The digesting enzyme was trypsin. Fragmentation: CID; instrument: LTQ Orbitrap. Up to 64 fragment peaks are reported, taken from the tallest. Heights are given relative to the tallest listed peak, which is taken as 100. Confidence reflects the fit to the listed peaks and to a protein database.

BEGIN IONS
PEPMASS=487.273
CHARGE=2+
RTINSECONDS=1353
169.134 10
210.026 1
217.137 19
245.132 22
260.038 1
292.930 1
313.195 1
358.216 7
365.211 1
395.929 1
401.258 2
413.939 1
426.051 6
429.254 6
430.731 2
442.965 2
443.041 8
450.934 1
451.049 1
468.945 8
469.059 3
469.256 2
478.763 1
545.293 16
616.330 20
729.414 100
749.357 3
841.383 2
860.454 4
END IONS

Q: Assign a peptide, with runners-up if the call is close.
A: IMLAPTAEK
How sure: secure, 99%

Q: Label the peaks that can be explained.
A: y7 at 729.414, b2 at 245.132, y6 at 616.330, a2 at 217.137, y5 at 545.293, b3 at 358.216, b4 at 429.254, y8 at 860.454, y8++ at 430.731, a4 at 401.258, y7++ at 365.211, p-NH3++ at 478.763

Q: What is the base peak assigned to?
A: m/z 729.414 is due to y7, that is, the last 7 residues (LAPTAEK), charge 1+.

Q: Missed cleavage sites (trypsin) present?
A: No missed cleavages.